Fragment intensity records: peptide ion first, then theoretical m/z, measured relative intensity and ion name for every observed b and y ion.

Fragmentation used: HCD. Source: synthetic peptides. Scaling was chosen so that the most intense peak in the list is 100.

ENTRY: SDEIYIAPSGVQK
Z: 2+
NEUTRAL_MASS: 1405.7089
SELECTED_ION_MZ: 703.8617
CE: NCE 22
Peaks
{147.11, 3} [y1]
{203.07, 7} [b2]
{275.17, 4} [y2]
{332.11, 49} [b3]
{431.26, 1} [y4]
{445.19, 42} [b4]
{538.31, 2} [y10++]
{602.83, 2} [y11++]
{608.26, 43} [b5]
{615.35, 80} [y6]
{686.38, 100} [y7]
{721.34, 32} [b6]
{792.38, 26} [b7]
{799.47, 65} [y8]
{962.53, 92} [y9]
{1075.61, 10} [y10]
{1132.55, 2} [b11]
{1204.66, 1} [y11]
{1260.61, 2} [b12]
END

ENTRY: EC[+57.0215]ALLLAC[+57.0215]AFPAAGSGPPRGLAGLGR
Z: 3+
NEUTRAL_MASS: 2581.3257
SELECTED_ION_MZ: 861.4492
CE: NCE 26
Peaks
{175.12, 1} [y1]
{290.08, 6} [b2]
{361.12, 19} [b3]
{474.20, 17} [b4]
{569.33, 1} [y12++]
{587.29, 16} [b5]
{597.84, 2} [y13++]
{633.36, 1} [y14++]
{700.37, 8} [b6]
{717.40, 37} [y16++]
{771.41, 6} [b7]
{790.94, 27} [y17++]
{826.46, 25} [y18++]
{906.47, 63} [y19++]
{931.44, 2} [b8]
{941.99, 100} [y20++]
{998.53, 79} [y21++]
{1002.47, 2} [b9]
{1055.07, 35} [y22++]
{1111.61, 9} [y23++]
{1147.13, 6} [y24++]
{1149.54, 1} [b10]
END

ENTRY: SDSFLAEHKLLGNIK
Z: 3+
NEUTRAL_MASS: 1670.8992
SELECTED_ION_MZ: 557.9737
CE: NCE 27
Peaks
{147.11, 3} [y1]
{203.07, 36} [b2]
{260.20, 1} [y2]
{290.10, 11} [b3]
{393.27, 3} [y7++]
{431.26, 4} [y4]
{437.17, 3} [b4]
{461.80, 8} [y8++]
{526.32, 6} [y9++]
{544.35, 6} [y5]
{550.25, 2} [b5]
{561.84, 38} [y10++]
{564.79, 3} [b10++]
{618.38, 54} [y11++]
{657.43, 6} [y6]
{691.91, 33} [y12++]
{735.43, 100} [y13++]
{785.52, 2} [y7]
{792.94, 14} [y14++]
{922.58, 2} [y8]
END

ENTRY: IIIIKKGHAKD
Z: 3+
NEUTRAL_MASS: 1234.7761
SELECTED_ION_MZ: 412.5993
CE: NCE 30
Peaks
{134.04, 2} [y1]
{227.18, 46} [b2]
{262.14, 12} [y2]
{264.13, 2} [y5++]
{328.18, 1} [y6++]
{333.18, 7} [y3]
{340.26, 3} [b3]
{392.23, 28} [y7++]
{448.77, 50} [y8++]
{470.24, 4} [y4]
{505.31, 100} [y9++]
{527.26, 16} [y5]
{561.85, 45} [y10++]
{655.35, 28} [y6]
{783.45, 44} [y7]
{896.53, 17} [y8]
{1009.62, 1} [y9]
END

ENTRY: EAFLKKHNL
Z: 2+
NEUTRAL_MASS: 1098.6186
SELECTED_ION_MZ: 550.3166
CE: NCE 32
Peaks
{132.10, 26} [y1]
{201.09, 100} [b2]
{246.14, 29} [y2]
{348.16, 49} [b3]
{383.20, 73} [y3]
{427.75, 16} [b7++]
{450.28, 86} [y7++]
{484.77, 88} [b8++]
{485.80, 56} [y8++]
{511.30, 43} [y4]
{639.39, 72} [y5]
{752.48, 58} [y6]
{899.55, 29} [y7]
END

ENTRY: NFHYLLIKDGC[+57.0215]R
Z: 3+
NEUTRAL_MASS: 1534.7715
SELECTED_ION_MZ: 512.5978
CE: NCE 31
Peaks
{175.12, 8} [y1]
{254.10, 1} [y4++]
{262.12, 7} [b2]
{318.15, 33} [y5++]
{335.15, 2} [y2]
{374.69, 10} [y6++]
{392.17, 59} [y3]
{394.71, 1} [b6++]
{399.18, 19} [b3]
{431.23, 10} [y7++]
{487.78, 15} [y8++]
{507.20, 100} [y4]
{562.24, 17} [b4]
{569.31, 46} [y9++]
{635.29, 87} [y5]
{637.84, 89} [y10++]
{675.32, 38} [b5]
{711.37, 7} [y11++]
{748.38, 27} [y6]
{788.41, 37} [b6]
{861.46, 18} [y7]
{901.49, 5} [b7]
{974.55, 21} [y8]
{1137.61, 8} [y9]
END

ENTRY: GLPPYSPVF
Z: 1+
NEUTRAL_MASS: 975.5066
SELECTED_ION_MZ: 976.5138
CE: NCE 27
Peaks
{268.17, 2} [b3]
{362.21, 4} [y3]
{449.24, 3} [y4]
{528.28, 2} [b5]
{615.31, 19} [b6]
{709.36, 2} [y6]
{806.41, 100} [y7]
{811.43, 4} [b8]
END

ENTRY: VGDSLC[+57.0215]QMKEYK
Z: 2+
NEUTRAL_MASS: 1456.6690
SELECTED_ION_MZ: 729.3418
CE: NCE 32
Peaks
{147.11, 42} [y1]
{157.10, 18} [b2]
{272.12, 28} [b3]
{310.18, 72} [y2]
{359.16, 20} [b4]
{439.22, 23} [y3]
{472.24, 9} [b5]
{493.73, 15} [y7++]
{550.27, 13} [y8++]
{567.31, 30} [y4]
{574.76, 3} [b10++]
{593.78, 40} [y9++]
{632.27, 3} [b6]
{651.30, 28} [y10++]
{679.81, 60} [y11++]
{698.35, 29} [y5]
{760.33, 5} [b7]
{826.41, 27} [y6]
{891.37, 8} [b8]
{986.44, 100} [y7]
{1019.46, 5} [b9]
{1099.53, 24} [y8]
{1148.51, 28} [b10]
{1186.56, 18} [y9]
{1301.59, 10} [y10]
{1311.57, 12} [b11]
{1358.61, 19} [y11]
END

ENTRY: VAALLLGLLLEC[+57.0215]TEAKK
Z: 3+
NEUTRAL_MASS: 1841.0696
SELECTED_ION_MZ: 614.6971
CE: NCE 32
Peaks
{147.11, 16} [y1]
{171.11, 100} [b2]
{242.15, 64} [b3]
{275.21, 8} [y2]
{346.24, 12} [y3]
{355.23, 22} [b4]
{368.69, 1} [y6++]
{468.32, 23} [b5]
{475.29, 5} [y4]
{489.75, 8} [y8++]
{546.29, 16} [y9++]
{576.34, 7} [y5]
{581.40, 18} [b6]
{602.83, 11} [y10++]
{631.34, 46} [y11++]
{638.42, 5} [b7]
{687.89, 60} [y12++]
{736.37, 24} [y6]
{744.43, 51} [y13++]
{751.51, 4} [b8]
{800.97, 23} [y14++]
{836.49, 42} [y15++]
{865.41, 56} [y7]
{872.01, 27} [y16++]
{978.49, 72} [y8]
{1091.58, 51} [y9]
{1204.66, 15} [y10]
{1261.68, 55} [y11]
{1374.77, 16} [y12]
{1487.85, 2} [y13]
END